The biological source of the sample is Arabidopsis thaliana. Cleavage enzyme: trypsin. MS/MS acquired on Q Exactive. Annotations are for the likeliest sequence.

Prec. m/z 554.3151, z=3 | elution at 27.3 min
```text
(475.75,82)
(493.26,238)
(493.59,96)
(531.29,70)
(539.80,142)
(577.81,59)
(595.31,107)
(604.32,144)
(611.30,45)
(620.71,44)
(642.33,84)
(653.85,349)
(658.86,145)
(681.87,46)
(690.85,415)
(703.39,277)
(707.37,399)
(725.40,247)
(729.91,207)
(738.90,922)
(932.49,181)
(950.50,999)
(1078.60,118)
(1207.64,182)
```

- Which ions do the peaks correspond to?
  475.75 -> y8++; 531.29 -> y9-NH3++; 539.80 -> y9++; 595.31 -> y10-H2O++; 604.32 -> y10++; 653.85 -> y11++; 658.86 -> b12++; 703.39 -> y12++; 729.91 -> y13-H2O++; 738.90 -> y13++; 932.49 -> y8-H2O+; 950.50 -> y8+; 1078.60 -> y9+; 1207.64 -> y10+

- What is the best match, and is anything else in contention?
  ALAVVEKPIEEHTPK
Match confidence: very high
Not ruled out: none close

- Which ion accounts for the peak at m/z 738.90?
  The annotation at m/z 738.90 is y13++, which stands for the last 13 residues (AVVEKPIEEHTPK), charge 2+.

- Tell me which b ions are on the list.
  b12.

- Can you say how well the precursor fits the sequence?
  The expected m/z is 554.3138, making the error +2.3 ppm.

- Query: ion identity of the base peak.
  The peak at m/z 950.50 belongs to y8+, i.e. the last 8 residues (PIEEHTPK), charge 1+.